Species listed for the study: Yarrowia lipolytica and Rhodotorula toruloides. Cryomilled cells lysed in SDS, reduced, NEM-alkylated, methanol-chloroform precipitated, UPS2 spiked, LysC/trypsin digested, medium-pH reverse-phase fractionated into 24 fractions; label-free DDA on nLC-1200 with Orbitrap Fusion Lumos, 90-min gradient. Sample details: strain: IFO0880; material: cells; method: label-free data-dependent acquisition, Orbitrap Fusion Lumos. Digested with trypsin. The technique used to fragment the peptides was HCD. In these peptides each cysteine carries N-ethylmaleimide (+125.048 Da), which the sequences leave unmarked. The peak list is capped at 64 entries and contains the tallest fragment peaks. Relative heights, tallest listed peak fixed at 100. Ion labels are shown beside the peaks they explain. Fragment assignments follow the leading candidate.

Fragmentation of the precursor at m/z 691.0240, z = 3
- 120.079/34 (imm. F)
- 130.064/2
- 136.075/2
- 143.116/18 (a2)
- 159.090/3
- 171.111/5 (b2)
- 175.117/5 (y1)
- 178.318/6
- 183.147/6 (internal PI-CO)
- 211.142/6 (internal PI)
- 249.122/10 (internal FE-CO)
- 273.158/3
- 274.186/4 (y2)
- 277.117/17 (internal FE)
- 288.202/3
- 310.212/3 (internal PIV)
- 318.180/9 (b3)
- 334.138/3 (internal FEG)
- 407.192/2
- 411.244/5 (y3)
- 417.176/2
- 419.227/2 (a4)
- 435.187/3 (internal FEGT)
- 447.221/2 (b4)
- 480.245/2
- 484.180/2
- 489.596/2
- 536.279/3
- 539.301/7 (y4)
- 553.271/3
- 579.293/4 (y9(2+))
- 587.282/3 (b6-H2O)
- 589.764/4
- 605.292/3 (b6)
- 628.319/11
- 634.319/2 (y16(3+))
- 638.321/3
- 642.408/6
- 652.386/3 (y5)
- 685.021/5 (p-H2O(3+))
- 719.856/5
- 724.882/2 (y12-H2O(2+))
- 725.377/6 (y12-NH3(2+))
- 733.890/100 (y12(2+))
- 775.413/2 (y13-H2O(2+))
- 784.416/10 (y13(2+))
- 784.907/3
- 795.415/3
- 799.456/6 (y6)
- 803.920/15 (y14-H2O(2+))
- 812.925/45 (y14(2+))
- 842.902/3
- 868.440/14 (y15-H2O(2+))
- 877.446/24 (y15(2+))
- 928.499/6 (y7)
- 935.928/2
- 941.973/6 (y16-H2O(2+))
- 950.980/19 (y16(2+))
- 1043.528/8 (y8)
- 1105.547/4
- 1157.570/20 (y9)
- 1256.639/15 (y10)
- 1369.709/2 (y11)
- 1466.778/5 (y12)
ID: GLFEGTPIVNDEFLQHVR
Confidence: 99%
Formula: C94H143N25O28 | Theoretical neutral mass: 2070.0534 Da | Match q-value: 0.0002